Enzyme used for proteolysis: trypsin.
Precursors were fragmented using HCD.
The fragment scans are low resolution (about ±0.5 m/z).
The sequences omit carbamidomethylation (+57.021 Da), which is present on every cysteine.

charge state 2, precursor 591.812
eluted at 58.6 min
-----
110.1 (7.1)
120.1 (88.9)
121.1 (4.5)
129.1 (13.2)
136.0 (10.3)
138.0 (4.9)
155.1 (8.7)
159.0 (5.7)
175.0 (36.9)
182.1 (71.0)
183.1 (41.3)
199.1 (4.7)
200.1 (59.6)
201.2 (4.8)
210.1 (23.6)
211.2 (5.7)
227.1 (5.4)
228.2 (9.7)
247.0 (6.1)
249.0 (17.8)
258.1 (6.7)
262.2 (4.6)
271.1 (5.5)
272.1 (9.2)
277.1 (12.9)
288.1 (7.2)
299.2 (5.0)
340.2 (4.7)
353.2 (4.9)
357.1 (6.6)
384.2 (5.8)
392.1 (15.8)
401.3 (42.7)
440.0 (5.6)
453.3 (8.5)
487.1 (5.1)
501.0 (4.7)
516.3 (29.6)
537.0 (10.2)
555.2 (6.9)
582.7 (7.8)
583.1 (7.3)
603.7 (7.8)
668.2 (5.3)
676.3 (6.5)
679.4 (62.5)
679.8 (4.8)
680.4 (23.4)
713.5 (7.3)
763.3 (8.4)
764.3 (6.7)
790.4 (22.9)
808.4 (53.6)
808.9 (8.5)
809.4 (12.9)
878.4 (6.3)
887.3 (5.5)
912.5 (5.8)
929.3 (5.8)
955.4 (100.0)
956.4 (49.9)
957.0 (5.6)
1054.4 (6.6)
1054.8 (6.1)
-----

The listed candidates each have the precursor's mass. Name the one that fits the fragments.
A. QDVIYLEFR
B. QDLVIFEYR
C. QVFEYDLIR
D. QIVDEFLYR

The answer is C. Matches among the b and y ions: 2 for A, 3 for B, 10 for C and 3 for D.

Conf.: almost certain
Fragment annotation: 120.1 = immonium F; 136.0 = immonium Y; 175.0 = y1+; 200.1 = a2+; 210.1 = b2-H2O+; 228.2 = b2+; 271.1 = y2-NH3+; 288.1 = y2+; 340.2 = y5++; 357.1 = b3-H2O+; 384.2 = y3-NH3+; 401.3 = y3+; 487.1 = b4-NH3+; 516.3 = y4+; 679.4 = y5+; 790.4 = y6-H2O+; 808.4 = y6+; 878.4 = b7-NH3+; 955.4 = y7+; 956.4 = y7+ 13C